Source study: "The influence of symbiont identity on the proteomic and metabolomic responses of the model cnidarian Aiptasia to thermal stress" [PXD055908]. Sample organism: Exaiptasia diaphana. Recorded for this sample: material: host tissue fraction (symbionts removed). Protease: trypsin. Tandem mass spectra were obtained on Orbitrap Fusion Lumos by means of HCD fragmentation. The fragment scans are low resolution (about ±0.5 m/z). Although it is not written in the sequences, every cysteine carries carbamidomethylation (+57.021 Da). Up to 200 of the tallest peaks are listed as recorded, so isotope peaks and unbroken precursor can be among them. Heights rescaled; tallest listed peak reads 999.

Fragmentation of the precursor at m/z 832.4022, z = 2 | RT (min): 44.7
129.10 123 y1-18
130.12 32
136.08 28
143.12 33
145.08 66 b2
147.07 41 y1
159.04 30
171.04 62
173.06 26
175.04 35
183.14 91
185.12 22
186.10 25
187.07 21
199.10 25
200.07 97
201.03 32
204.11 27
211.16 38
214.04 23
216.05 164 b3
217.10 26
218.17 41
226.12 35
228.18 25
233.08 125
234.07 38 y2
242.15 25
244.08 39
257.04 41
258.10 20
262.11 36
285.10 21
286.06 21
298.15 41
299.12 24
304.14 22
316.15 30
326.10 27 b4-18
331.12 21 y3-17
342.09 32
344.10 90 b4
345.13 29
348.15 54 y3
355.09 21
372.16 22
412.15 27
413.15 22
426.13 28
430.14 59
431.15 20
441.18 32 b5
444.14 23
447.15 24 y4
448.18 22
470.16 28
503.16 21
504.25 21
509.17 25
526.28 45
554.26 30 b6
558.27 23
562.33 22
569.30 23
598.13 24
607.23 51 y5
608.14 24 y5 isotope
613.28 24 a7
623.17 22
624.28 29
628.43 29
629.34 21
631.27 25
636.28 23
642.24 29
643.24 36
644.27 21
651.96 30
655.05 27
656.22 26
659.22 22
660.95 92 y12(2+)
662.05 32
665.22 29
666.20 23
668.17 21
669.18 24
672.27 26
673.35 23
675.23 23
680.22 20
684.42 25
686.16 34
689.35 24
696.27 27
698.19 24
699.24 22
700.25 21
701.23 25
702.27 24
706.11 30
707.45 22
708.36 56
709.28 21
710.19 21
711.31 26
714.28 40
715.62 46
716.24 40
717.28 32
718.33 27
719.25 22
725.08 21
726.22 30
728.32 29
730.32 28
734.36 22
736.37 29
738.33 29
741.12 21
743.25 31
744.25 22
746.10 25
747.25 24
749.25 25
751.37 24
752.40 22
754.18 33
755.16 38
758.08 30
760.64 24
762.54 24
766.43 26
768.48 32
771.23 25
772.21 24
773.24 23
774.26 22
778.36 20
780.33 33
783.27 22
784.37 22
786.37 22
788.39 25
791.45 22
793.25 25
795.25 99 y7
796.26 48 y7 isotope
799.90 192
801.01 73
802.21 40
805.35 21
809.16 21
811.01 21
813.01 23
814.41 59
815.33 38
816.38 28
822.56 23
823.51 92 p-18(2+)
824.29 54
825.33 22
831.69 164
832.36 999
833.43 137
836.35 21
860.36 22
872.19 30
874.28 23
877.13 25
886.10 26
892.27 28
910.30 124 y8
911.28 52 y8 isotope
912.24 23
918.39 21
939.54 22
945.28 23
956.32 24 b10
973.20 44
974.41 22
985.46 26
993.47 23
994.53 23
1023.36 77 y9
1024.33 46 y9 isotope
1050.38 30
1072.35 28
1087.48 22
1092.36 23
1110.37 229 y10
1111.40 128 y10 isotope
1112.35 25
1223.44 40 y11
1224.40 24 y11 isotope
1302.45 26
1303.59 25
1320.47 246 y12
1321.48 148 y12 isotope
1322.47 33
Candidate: SGAQPISLDSTCVNSK
Est. probability: 99%
Precursor error: +0.9 ppm; Explained intensity: 26%; Observed mass: 1662.790 Da